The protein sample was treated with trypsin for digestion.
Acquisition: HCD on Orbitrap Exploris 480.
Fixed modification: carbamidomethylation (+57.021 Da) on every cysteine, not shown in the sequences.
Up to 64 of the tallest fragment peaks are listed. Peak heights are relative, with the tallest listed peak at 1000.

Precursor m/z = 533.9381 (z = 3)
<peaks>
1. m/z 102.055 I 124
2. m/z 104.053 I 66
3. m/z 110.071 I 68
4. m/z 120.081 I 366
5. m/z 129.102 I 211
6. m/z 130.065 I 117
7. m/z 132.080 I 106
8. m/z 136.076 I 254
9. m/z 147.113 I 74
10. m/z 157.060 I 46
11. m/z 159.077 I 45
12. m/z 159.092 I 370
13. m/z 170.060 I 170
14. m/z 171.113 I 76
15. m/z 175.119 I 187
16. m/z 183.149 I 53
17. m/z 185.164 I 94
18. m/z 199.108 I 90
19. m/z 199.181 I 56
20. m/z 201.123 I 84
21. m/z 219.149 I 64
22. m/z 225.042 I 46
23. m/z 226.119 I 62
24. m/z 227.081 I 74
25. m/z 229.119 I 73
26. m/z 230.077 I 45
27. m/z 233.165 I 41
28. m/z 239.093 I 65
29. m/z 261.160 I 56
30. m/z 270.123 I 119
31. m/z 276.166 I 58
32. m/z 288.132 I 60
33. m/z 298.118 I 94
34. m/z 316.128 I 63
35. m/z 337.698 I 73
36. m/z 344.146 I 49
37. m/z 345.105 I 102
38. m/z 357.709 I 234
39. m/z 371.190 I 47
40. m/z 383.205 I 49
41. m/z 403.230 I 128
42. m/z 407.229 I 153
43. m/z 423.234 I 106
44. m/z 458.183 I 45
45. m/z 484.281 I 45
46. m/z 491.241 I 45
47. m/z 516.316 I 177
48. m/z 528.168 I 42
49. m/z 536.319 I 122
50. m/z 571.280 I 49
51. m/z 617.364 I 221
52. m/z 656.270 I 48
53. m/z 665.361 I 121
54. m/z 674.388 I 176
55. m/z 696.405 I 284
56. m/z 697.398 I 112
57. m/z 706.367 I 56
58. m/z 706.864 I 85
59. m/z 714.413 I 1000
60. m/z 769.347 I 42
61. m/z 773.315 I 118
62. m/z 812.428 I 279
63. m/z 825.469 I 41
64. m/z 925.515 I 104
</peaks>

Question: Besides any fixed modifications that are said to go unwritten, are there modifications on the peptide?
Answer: No modifications to list.

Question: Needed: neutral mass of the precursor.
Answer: By the relation M = (m/z − 1.00728) × 3, M is 1598.792 Da.

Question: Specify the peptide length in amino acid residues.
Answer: 13 amino acid residues.

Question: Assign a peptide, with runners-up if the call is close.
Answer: EWLDDNLPTLVER (99%)

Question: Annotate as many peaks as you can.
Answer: y1 175.119, y3 403.230, y4 516.316, y5 617.364, y6 714.413, y6^2 357.709, b2 316.128, b6 773.315, y6-H2O 696.405, y6-NH3 697.398, b2-H2O 298.118, a1 102.055, a2 288.132, int. PT-CO 171.113, int. PT 199.108, int. LD-CO 201.123, int. LD 229.119, int. DN 230.077, int. LDD 344.146, int. DDN 345.105, immonium W 159.092

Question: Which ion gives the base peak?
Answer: m/z 714.413 is assigned as y6, that is, the last 6 residues (PTLVER), charge 1+.